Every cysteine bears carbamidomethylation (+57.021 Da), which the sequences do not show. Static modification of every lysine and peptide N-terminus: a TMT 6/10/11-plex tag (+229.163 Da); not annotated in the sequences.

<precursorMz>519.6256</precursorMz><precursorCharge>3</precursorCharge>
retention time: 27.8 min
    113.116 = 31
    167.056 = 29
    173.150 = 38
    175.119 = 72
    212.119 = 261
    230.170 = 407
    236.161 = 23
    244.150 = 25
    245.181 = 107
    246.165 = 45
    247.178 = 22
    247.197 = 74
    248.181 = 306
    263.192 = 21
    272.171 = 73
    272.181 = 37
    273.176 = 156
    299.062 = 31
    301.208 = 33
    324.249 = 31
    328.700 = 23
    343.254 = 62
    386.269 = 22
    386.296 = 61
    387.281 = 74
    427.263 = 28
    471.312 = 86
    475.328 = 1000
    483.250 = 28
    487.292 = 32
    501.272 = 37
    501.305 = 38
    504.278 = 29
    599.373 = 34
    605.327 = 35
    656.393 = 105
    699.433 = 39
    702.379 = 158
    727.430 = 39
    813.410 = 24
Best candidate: LQQGAQPTETVR 99%
Modified residues: only the fixed ones | Chemical formula: C63[13C]4H114N19[15N]O22 | Calculated mass: 1555.8521 Da | Matched intensity: 29% | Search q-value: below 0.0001 | Protein match: Small ribosomal subunit protein bS16 (rpsP, Q31MB7) | Protein's organism: Synechococcus elongatus | Precursor neutral mass: 1555.855 Da | Residues whose order the peaks leave open: E9-V11
Fragment ions: 175.119 -> y(1), 230.170 -> tag ion, 343.254 -> b(1), 471.312 -> b(2), 504.278 -> y(4), 599.373 -> b(3), 605.327 -> y(5), 656.393 -> b(4), 699.433 -> a(5), 702.379 -> y(6), 727.430 -> b(5), 813.410 -> y(7)-NH3

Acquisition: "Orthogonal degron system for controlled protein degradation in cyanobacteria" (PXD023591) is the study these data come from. The sample derives from Synechococcus elongatus PCC 7942 = FACHB-805. The sample: strain: PCC 7942; method: TMT labelling, nanoLC-MS/MS Q Exactive HF-X, HCD DDA; mixed conditions: uninduced, 2 h induced, 4 h induced degron system (3 replicates each). The enzyme used for digestion was trypsin.